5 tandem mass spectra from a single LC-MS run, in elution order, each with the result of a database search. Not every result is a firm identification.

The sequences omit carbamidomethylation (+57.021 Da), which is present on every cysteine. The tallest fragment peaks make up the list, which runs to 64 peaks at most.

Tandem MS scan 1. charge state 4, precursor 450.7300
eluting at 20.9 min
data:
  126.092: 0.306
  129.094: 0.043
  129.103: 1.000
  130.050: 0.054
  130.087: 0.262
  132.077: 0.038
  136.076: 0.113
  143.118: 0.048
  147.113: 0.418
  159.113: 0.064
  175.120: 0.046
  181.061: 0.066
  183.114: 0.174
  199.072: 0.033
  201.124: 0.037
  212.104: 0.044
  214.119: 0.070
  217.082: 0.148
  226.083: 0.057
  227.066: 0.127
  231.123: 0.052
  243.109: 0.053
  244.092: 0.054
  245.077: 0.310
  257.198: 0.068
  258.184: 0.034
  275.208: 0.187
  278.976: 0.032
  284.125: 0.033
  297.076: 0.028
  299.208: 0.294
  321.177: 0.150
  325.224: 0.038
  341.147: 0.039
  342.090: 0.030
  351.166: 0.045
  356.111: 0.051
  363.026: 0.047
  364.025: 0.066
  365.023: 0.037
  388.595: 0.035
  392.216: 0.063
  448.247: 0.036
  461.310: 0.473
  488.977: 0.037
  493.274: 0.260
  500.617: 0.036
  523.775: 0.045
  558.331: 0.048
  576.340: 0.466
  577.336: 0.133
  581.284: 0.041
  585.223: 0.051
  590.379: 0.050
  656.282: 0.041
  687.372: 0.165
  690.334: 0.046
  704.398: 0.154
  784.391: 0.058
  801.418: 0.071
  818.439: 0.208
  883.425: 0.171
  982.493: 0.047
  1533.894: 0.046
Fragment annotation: {"129.103": "y1-H2O", "130.087": "y1-NH3", "143.118": "a1", "147.113": "y1", "212.104": "internal-PN", "214.119": "internal-VN", "217.082": "internal-ED-CO", "226.083": "internal-NE-H2O", "227.066": "internal-ED-H2O", "243.109": "internal-NQ", "244.092": "internal-NE", "245.077": "internal-ED", "257.198": "y2-H2O", "258.184": "y2-NH3", "275.208": "y2", "299.208": "b2", "341.147": "internal-PNE", "461.310": "y4", "493.274": "b4-NH3", "523.775": "y9^2+", "558.331": "y5-H2O", "576.340": "y5", "581.284": "y10^2+", "687.372": "y6-NH3", "704.398": "y6", "801.418": "y7-NH3", "818.439": "y7", "883.425": "b7", "982.493": "b8"}
Possible sequences: {"[+42.0106]-KKPNEDEVNQDSVKK": 0.90}
Monoisotopic mass: 1798.9061 Da | Matched intensity: 71% | Cleavages seen: 10 of 14 | Residues whose order the peaks leave open: K1-K2, P3-E5, S12-V13

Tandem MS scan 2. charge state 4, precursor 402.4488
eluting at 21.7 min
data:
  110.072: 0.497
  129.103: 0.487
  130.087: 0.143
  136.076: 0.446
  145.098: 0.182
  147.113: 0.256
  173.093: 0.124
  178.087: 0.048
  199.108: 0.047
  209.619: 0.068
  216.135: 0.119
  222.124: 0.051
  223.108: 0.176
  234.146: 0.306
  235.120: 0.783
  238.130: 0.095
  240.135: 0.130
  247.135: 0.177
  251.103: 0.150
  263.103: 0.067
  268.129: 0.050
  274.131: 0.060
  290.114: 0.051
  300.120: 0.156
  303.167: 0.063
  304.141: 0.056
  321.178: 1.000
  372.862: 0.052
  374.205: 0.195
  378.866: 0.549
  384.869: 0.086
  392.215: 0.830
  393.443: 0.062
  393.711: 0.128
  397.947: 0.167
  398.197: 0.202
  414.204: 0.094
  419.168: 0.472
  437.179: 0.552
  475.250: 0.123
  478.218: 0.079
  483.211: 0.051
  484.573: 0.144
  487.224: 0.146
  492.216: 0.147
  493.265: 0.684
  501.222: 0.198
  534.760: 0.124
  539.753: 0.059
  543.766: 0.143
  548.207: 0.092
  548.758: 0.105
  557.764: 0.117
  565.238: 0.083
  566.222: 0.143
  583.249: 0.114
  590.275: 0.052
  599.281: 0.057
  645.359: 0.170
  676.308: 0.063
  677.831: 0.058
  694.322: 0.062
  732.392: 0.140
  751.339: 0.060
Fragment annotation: {"110.072": "imm. H", "129.103": "y1-H2O", "130.087": "y1-NH3", "136.076": "imm. Y", "145.098": "internal-TA-CO", "147.113": "y1", "173.093": "internal-TA", "216.135": "y2-H2O", "223.108": "internal-YS-CO", "234.146": "y2", "235.120": "b2", "238.130": "y5-H2O^2+", "247.135": "y5^2+", "251.103": "internal-YS", "300.120": "internal-PSD", "303.167": "y3-H2O", "304.141": "b3-H2O", "321.178": "y3", "374.205": "y4-H2O", "392.215": "y4", "397.947": "parent-H2O^4+", "398.197": "parent-NH3^4+", "419.168": "b4-H2O", "437.179": "b4", "475.250": "y5-H2O", "492.216": "b9-H2O^2+", "493.265": "y5", "501.222": "b9^2+", "548.207": "b5-H2O", "548.758": "b10-H2O^2+", "557.764": "b10^2+", "566.222": "b5", "599.281": "b11-H2O^2+", "645.359": "y7-H2O", "676.308": "b6-H2O", "677.831": "y13-H2O^2+", "694.322": "b6", "732.392": "y8-H2O"}
Possible sequences: {"HPSDEKYSGLTASSK": 0.99}
Monoisotopic mass: 1605.7635 Da | Matched intensity: 79% | Cleavages seen: 10 of 14 | Residues whose order the peaks leave open: H1-P2, S3-D4, Y7-G9

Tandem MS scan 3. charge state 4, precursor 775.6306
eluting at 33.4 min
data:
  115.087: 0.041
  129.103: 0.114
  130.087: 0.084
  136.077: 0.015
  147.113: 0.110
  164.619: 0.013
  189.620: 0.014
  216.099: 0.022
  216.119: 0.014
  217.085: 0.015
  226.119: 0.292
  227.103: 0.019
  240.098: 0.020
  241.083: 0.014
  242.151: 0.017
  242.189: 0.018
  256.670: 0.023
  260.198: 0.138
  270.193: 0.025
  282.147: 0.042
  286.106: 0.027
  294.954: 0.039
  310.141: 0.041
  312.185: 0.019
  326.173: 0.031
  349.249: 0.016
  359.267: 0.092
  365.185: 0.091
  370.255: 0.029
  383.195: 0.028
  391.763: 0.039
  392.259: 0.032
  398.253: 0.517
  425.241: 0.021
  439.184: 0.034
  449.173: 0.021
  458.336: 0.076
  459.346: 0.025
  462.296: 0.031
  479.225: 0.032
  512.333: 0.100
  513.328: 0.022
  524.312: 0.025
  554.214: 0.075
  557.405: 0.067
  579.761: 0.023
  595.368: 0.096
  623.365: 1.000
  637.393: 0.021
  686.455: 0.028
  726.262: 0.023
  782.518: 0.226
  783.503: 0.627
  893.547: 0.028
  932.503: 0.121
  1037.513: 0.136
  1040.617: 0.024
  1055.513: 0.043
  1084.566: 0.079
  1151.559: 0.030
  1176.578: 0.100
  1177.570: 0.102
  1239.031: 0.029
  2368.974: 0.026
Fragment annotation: {"129.103": "y1-H2O", "130.087": "y1-NH3", "147.113": "y1", "226.119": "internal-QP", "227.103": "internal-PQ[+0.9840]", "242.151": "internal-IQ", "242.189": "y2-H2O", "260.198": "y2", "270.193": "b2", "310.141": "internal-PPD", "312.185": "b5^2+", "326.173": "internal-PQ[+0.9840]V", "359.267": "y3", "370.255": "a3", "392.259": "y7^2+", "398.253": "b3", "425.241": "internal-PQ[+0.9840]VV", "439.184": "internal-PPDE", "458.336": "y4", "524.312": "internal-PQ[+0.9840]VVV", "554.214": "internal-PPDED", "557.405": "y5", "595.368": "a5", "623.365": "b5", "637.393": "internal-PQ[+0.9840]VVVL", "686.455": "y6", "783.503": "y7", "932.503": "b8", "1176.578": "b10"}
Possible sequences: {"RIQPQPPDEDGDHSDKEDEQPQ[+0.9840]VVVLK": 0.65, "RIQPQPPDEDGDHSDKEDEQ[+0.9840]PQVVVLK": 0.20, "RIQPQPPDEDGDHSDKEDEQPQVVVLK isolated at M+1": 0.10}

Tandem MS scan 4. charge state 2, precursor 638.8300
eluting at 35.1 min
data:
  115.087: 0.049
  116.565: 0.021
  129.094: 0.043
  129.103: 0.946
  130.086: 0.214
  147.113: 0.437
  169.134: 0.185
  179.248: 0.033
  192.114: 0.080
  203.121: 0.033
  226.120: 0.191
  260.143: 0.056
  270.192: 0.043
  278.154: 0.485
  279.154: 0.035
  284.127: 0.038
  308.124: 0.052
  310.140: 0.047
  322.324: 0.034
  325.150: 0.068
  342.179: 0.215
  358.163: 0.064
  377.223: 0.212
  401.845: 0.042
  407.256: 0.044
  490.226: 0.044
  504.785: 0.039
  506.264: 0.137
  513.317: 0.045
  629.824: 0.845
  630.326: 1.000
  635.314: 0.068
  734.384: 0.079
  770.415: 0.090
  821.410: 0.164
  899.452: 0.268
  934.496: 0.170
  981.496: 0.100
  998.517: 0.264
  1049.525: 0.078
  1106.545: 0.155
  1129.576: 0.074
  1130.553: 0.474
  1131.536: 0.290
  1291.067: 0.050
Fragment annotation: {"129.103": "y1-H2O", "130.086": "y1-NH3", "147.113": "y1", "260.143": "y2-H2O", "278.154": "y2", "325.150": "b3-H2O", "358.163": "internal-VEE", "377.223": "y3", "506.264": "y4", "629.824": "parent-H2O^2+", "630.326": "parent-H2O^2+ isotope", "635.314": "y5", "734.384": "y6", "821.410": "y7", "934.496": "y8", "981.496": "b9-H2O", "1049.525": "y9", "1106.545": "y10", "1130.553": "b10"}
Possible sequences: {"[+42.0106]-KGDLSVEEVMK": 0.99}
Monoisotopic mass: 1275.6381 Da | Matched intensity: 71% | Cleavages seen: 10 of 10 | Residues whose order the peaks leave open: none

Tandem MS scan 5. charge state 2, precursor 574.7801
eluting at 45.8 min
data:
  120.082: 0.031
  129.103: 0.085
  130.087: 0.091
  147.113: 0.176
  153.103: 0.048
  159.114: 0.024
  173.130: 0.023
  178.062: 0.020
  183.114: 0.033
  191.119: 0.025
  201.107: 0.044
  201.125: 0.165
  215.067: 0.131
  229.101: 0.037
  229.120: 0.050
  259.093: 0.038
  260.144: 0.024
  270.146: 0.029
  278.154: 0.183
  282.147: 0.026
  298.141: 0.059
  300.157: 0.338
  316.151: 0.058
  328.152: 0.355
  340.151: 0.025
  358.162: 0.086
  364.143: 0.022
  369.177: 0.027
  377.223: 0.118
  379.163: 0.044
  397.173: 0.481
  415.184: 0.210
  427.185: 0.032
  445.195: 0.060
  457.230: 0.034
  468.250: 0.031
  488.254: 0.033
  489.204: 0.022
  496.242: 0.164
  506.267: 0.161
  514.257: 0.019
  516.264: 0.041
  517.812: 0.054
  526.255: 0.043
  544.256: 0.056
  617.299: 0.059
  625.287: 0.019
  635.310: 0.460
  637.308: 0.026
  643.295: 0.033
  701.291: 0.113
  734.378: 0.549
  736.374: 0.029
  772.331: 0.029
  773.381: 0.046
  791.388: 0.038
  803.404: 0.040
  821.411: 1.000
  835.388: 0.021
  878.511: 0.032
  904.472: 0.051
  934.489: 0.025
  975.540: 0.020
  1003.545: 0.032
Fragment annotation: {"129.103": "y1-H2O", "130.087": "y1-NH3", "147.113": "y1", "173.130": "internal-LS-CO", "183.114": "internal-LS-H2O", "201.125": "internal-LS", "215.067": "b2", "229.120": "internal-DL", "259.093": "internal-EE", "260.144": "y2-H2O", "278.154": "y2", "298.141": "internal-DLS-H2O", "300.157": "a3", "316.151": "internal-DLS", "328.152": "b3", "340.151": "internal-VEE-H2O", "358.162": "internal-VEE", "377.223": "y3", "397.173": "b4-H2O", "415.184": "b4", "445.195": "internal-SVEE", "457.230": "internal-VEEV", "488.254": "y4-H2O", "489.204": "internal-EEVM", "496.242": "b5-H2O", "506.267": "y4", "514.257": "b5", "516.264": "y9-H2O^2+", "617.299": "y5-H2O", "625.287": "b6-H2O", "635.310": "y5", "643.295": "b6", "734.378": "y6", "803.404": "y7-H2O", "821.411": "y7", "934.489": "y8"}
Possible sequences: {"[+42.0106]-GDLSVEEVMK": 0.99}
Monoisotopic mass: 1147.5431 Da | Matched intensity: 84% | Cleavages seen: 8 of 9 | Residues whose order the peaks leave open: G1-D2

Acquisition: Sample organism: Homo sapiens. The enzyme used for digestion was trypsin. Spectra were acquired by HCD fragmentation.